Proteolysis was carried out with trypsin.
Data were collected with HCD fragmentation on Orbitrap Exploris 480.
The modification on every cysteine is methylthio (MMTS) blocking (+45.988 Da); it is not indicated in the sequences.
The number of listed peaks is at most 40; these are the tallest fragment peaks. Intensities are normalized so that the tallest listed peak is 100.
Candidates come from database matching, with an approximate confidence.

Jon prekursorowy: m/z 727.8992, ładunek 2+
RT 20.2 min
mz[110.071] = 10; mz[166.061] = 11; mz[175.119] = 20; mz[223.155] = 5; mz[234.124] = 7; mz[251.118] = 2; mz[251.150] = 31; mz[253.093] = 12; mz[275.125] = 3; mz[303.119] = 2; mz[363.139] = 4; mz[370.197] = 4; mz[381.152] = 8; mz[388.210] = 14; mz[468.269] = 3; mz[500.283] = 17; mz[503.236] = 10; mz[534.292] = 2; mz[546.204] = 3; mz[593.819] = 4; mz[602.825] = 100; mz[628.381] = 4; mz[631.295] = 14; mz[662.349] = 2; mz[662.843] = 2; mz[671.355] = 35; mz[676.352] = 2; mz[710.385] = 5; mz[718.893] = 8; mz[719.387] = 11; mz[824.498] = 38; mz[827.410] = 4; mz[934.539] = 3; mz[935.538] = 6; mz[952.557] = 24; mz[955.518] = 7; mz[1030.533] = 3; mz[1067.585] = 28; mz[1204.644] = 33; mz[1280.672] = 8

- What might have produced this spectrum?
  IHHDQPVKPLDR
Confidence in the match: 99%

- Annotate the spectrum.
  175.119 = y1, 500.283 = y4, 628.381 = y5, 824.498 = y7, 952.557 = y8, 1067.585 = y9, 534.292 = y9++, 1204.644 = y10, 602.825 = y10++, 671.355 = y11++, 251.150 = b2, 388.210 = b3, 503.236 = b4, 631.295 = b5, 827.410 = b7, 955.518 = b8, 1280.672 = b11, 934.539 = y8-H2O, 935.538 = y8-NH3, 468.269 = y8-NH3++, 593.819 = y10-H2O++, 662.349 = y11-H2O++, 662.843 = y11-NH3++, 370.197 = b3-H2O, 223.155 = a2, 718.893 = precursor-H2O++, 719.387 = precursor-NH3++, 253.093 = HD internal, 275.125 = HH internal, 381.152 = HDQ internal, 110.071 = immonium H

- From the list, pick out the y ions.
  y1, y4, y5, y7, y8, y9, y10 and y11.

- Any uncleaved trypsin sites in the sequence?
  Missed cleavages: none.

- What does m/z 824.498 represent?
  The ion observed at m/z 824.498 is y7. It represents the last 7 residues (PVKPLDR), charge 1+.